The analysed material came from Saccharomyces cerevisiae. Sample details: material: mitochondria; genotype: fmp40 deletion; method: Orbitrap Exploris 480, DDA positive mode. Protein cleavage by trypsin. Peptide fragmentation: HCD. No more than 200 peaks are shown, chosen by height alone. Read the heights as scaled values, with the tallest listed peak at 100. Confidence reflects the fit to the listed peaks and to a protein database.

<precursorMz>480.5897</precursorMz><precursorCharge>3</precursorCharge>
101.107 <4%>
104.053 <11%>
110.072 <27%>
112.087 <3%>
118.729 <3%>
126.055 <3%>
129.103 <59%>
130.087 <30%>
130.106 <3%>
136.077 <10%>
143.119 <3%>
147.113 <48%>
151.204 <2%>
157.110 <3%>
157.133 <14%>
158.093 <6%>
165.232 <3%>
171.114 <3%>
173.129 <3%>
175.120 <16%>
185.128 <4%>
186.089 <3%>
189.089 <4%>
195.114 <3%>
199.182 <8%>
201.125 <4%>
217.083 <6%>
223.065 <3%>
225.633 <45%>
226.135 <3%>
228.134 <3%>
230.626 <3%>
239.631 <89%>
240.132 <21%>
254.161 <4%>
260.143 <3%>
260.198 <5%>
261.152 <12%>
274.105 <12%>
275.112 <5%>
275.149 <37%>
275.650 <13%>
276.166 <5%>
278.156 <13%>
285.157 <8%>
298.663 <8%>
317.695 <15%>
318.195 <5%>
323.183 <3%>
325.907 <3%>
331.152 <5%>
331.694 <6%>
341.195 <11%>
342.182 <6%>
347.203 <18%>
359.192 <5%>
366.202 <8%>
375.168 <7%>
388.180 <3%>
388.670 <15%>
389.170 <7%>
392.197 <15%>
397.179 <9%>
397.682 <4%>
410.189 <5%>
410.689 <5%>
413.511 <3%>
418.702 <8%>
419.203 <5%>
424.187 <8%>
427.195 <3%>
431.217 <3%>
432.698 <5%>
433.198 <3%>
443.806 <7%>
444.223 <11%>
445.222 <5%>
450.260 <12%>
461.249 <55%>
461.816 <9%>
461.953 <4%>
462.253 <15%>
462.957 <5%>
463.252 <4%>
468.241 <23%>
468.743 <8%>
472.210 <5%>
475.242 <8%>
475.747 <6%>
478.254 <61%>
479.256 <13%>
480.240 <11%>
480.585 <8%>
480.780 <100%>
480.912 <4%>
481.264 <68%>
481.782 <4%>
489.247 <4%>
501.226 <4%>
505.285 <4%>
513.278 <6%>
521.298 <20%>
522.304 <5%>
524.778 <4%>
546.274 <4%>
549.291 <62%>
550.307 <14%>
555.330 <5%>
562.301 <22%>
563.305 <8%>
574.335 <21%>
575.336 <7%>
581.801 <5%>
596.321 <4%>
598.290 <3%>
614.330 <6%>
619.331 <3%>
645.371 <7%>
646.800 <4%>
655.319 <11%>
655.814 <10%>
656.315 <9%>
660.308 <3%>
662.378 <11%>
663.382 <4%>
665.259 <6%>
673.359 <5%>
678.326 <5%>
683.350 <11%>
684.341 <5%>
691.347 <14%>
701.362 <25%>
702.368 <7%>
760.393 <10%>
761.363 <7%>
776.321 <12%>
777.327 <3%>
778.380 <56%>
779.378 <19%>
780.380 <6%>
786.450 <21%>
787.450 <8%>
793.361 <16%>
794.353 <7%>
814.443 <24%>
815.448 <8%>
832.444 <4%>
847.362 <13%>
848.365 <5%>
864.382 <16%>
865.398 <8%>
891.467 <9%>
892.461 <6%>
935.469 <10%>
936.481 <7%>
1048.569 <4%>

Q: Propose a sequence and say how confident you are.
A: {"RPSHAISEGLNMK": "99%"}

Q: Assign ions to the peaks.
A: y1 +K (147.113); y2 +M (278.156); y3 +N (392.197); y4 +L (505.285); y5 +G (562.301); y6 +E (691.347); y7 +S (778.380); y8 +I (891.467); b2 +RP (254.161); b3 +S (341.195); b4 +H (478.254); b4^2 (239.631); b5 +A (549.291); b5^2 (275.149); b6 +I (662.378); b6^2 (331.694); b9 +SEG (935.469); b9^2 (468.241); b10 +L (1048.569); b10^2 (524.778); b11^2 +N (581.801); y1-18 (129.103); y1-17 (130.087); y2-18 (260.143); y3-17 (375.168); y7-17 (761.363); b3-18 (323.183); b4-18^2 (230.626); b7-18^2 (366.202); b8-17^2 (431.217); a4 (450.260); a5 (521.298); parent^3 (480.585); internal-GL-28 (143.119); internal-AI-28 (157.133); internal-GL (171.114); internal-IS-28 (173.129); internal-AI (185.128); internal-SE-28 (189.089); internal-IS (201.125); internal-SE (217.083); internal-LN (228.134); internal-SEG (274.105); internal-GLN (285.157); K immonium (101.107); M immonium (104.053); H immonium (110.072); R-17 immonium (112.087); y1-18 isotope (130.106); b4^2 isotope (240.132); internal-SEG isotope (275.112); b5^2 isotope (275.650); b9^2 isotope (468.743); b4 isotope (479.256); a5 isotope (522.304); y5 isotope (563.305); b6 isotope (663.382); y7 isotope (779.378); y7 2nd isotope (780.380); b9 isotope (936.481)

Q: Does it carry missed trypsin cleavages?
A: None present.